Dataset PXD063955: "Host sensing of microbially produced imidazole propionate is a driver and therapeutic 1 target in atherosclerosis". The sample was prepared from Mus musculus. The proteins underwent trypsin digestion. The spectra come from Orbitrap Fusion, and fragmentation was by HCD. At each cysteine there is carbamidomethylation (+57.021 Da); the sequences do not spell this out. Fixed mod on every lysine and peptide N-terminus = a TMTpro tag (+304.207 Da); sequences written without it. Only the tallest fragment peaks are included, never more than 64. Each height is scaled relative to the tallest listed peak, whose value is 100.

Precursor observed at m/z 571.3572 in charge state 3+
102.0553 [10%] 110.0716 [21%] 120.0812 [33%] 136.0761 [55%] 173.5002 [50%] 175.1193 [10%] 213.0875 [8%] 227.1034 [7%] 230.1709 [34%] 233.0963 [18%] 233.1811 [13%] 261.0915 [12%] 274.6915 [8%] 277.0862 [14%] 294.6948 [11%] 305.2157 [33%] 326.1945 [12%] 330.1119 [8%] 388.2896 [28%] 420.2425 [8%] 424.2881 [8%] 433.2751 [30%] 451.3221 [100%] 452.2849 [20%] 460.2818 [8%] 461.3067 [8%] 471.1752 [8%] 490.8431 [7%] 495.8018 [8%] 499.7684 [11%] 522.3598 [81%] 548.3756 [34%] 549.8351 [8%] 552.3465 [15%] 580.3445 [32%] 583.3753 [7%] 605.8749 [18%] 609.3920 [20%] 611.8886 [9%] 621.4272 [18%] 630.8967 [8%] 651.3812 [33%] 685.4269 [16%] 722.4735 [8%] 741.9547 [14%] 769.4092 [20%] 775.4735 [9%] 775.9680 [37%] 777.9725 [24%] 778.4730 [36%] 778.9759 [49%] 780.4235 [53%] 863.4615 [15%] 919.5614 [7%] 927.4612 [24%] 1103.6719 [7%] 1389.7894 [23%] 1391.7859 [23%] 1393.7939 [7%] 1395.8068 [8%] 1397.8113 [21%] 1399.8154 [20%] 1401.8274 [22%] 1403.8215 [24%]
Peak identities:
  305.2157 intact tag
  451.3221 y1
  452.2849 b5++
  495.8018 b6++
  522.3598 y2
  552.3465 b7++
  609.3920 y3
  722.4735 y4
  1103.6719 b7
Ranking:
#1 ITDLRSISAK (99%)
Calculated mass: 1711.0489 Da
Explained intensity: 22%
Cleavages seen: 5 of 9
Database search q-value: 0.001
Residues whose order the peaks leave open: I1-R5
Probable second peptide in the scan: QFAEM[Oxidation]YVAK/3 at m/z 570.98, with b2 580.3445, y3 621.4272, b3 651.3812, b4 780.4235, b5 927.4612